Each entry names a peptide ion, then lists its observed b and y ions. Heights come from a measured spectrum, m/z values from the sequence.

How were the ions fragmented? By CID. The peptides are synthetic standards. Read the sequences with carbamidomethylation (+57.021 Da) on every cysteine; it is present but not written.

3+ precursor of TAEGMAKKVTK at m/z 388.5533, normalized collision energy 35
173.092	140	b2
302.135	10	b3
431.763	130	y8^2
475.324	10	y4
496.284	999	y9^2
509.273	30	b10^2
531.802	170	y10^2

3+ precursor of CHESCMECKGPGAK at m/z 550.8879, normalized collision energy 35
275.171	21	y3
298.097	187	b2
359.189	458	y7^2
372.224	62	y4
423.711	21	y8^2
427.139	104	b3
429.246	375	y5
467.646	104	b7^2
514.171	104	b4
557.341	83	y6
569.246	62	y10^2
611.709	42	b9^2
612.762	458	y11^2
640.220	62	b10^2
674.202	83	b5
677.283	999	y12^2
688.746	62	b11^2
717.371	250	y7
745.813	104	y13^2
752.775	229	b13^2
805.243	62	b6
846.414	104	y8
934.285	166	b7
1094.316	104	b8

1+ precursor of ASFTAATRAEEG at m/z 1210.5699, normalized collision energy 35
478.230	20	b5
549.267	20	b6
561.263	50	y5
650.314	20	b7
662.310	30	y6
733.348	60	y7
804.385	100	y8
806.416	260	b8
877.453	90	b9
905.432	60	y9
1006.495	739	b10
1052.501	60	y10
1135.538	999	b11

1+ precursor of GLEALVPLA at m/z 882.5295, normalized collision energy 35
371.193	41	b4
399.260	999	y4
484.277	285	b5
512.344	61	y5
583.381	61	y6
680.398	20	b7
712.424	20	y7

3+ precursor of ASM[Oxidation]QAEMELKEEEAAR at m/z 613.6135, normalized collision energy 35
288.143	40	y5^2
306.112	40	b3
317.193	53	y3
416.712	200	y7^2
434.170	40	b4
446.236	93	y4
473.254	200	y8^2
505.208	107	b5
537.775	120	y9^2
568.260	67	b10^2
575.278	120	y5
603.295	280	y10^2
632.781	40	b11^2
634.250	40	b6
667.816	480	y11^2
697.302	40	b12^2
703.335	759	y12^2
704.321	320	y6
761.824	13	b13^2
765.291	27	b7
767.364	999	y13^2
797.342	13	b14^2
832.416	67	y7
840.882	599	y14^2
884.398	40	y15^2
894.333	40	b8
1007.417	53	b9

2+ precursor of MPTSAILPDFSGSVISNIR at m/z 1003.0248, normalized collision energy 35
488.217	30	b5
489.278	40	y4
601.301	100	b6
602.362	40	y5
646.336	10	y12^2
701.430	10	y6
702.878	10	y13^2
714.385	140	b7
788.462	10	y7
845.484	40	y8
888.978	20	y17^2
926.465	20	b9
932.516	50	y9
937.505	30	y18^2
1073.534	20	b10
1079.584	60	y10
1160.566	20	b11
1194.611	30	y11
1291.664	999	y12
1404.748	280	y13
1516.772	20	b15
1517.832	80	y14
1588.869	20	y15

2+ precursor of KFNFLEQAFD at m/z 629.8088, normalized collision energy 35
276.171	40	b2
281.113	350	y2
352.150	80	y3
390.214	60	b3
454.237	20	b7^2
480.209	300	y4
489.756	360	b8^2
537.282	210	b4
563.290	809	b9^2
609.251	230	y5
650.366	450	b5
722.336	160	y6
779.409	539	b6
869.404	100	y7
907.467	310	b7
978.504	999	b8
983.447	40	y8
1125.573	60	b9

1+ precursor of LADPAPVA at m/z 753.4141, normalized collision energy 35
286.176	370	y3
300.155	20	b3
357.213	40	y4
397.208	50	b4
454.266	699	y5
468.245	719	b5
565.298	50	b6
569.293	260	y6
640.330	10	y7
664.366	999	b7

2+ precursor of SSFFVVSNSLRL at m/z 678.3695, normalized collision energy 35
288.203	70	y2
322.140	10	b3
401.287	40	y3
469.208	40	b4
488.319	40	y4
568.277	100	b5
591.338	30	y10^2
602.362	70	y5
612.822	999	b11^2
634.854	10	y11^2
667.345	60	b6
689.394	170	y6
754.377	40	b7
788.462	190	y7
868.420	20	b8
887.531	80	y8
955.452	30	b9
1034.599	40	y9
1068.536	40	b10

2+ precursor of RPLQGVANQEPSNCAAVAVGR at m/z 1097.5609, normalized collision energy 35
367.245	62	b3
402.246	125	y4
495.304	125	b4
501.314	125	y5
552.325	62	b5
572.352	125	y6
643.389	250	y7
651.394	187	b6
722.431	250	b7
803.419	250	y8
811.889	62	b15^2
821.902	187	y16^2
836.474	312	b8
847.407	187	b16^2
896.942	125	b17^2
917.462	250	y9
932.460	312	b18^2
964.532	937	b9
1004.494	187	y10
1010.505	125	b20^2
1019.510	187	y20^2
1101.547	999	y11
1230.590	312	y12
1277.660	187	b12
1358.648	187	y13
1391.703	187	b13
1472.691	187	y14
1543.728	312	y15
1551.733	125	b14
1622.770	125	b15
1693.807	187	b16
1699.818	250	y17
1792.876	250	b17
1827.877	125	y18
1863.913	125	b18
1940.961	250	y19

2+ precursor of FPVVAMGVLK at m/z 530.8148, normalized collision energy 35
245.128	170	b2
260.197	30	y2
344.197	130	b3
408.754	30	y8^2
416.287	70	y4
443.265	100	b4
457.281	999	y9^2
514.302	60	b5
547.327	110	y5
618.364	470	y6
645.343	20	b6
702.364	10	b7
717.433	629	y7
801.433	50	b8
816.501	629	y8
913.554	80	y9
914.517	60	b9

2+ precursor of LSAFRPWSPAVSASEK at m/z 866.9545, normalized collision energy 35
276.155	30	y2
363.187	160	y3
419.229	20	b4
434.225	100	y4
521.257	390	y5
531.267	10	y10^2
557.296	90	b10^2
575.330	300	b5
606.830	100	b11^2
620.325	130	y6
650.346	60	b12^2
657.844	30	y12^2
672.383	20	b6
685.864	20	b13^2
691.362	20	y7
729.380	30	b14^2
731.378	80	y13^2
766.896	140	y14^2
788.415	350	y8
793.902	40	b15^2
810.412	120	y15^2
858.462	999	b7
875.447	90	y9
945.494	380	b8
1061.526	20	y10
1113.584	280	b10
1158.579	480	y11
1212.652	749	b11
1299.684	170	b12
1314.680	40	y12
1370.722	300	b13
1457.754	180	b14
1461.749	10	y13
1586.796	290	b15

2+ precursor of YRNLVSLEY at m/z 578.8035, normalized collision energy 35
182.081	140	y1
311.124	210	y2
320.172	20	b2
424.208	90	y3
488.267	509	b8^2
511.240	509	y4
547.299	110	b4
610.308	60	y5
646.367	999	b5
733.399	140	b6
837.435	20	y7
846.483	519	b7
975.526	559	b8